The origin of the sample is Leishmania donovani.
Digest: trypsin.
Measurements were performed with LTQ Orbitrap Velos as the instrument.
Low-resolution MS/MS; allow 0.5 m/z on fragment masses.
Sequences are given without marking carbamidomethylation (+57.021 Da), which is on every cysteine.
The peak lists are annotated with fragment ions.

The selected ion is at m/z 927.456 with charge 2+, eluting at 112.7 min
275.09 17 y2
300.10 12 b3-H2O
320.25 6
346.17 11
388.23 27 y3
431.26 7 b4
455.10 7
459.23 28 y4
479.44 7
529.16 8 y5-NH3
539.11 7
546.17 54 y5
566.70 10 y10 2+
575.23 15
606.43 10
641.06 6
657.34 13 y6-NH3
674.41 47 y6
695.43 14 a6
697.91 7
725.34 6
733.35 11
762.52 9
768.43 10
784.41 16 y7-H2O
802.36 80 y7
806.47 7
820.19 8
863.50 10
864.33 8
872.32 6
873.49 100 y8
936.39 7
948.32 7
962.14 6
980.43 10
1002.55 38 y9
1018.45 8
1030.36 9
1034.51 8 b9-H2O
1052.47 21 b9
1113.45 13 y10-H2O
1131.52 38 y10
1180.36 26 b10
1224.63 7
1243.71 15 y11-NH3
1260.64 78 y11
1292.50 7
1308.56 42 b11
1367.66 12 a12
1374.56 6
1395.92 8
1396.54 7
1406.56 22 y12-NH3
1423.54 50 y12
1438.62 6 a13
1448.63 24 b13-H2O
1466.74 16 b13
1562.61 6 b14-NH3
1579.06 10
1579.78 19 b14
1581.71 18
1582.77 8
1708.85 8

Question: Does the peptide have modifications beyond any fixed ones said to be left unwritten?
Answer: Nope.

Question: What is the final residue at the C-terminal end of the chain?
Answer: Lysine (K)

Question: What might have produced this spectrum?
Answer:
- MVSIYEEEAQQSALQK [99%]

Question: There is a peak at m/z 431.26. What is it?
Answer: Ion: b4. m/z: 431.26. Corresponds to the first 4 residues (MVSI), charge 1+.

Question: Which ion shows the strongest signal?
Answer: The ion observed at m/z 873.49 is y8. It represents the last 8 residues (AQQSALQK), charge 1+.

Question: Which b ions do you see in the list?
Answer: b4, b9, b10, b11, b13 and b14.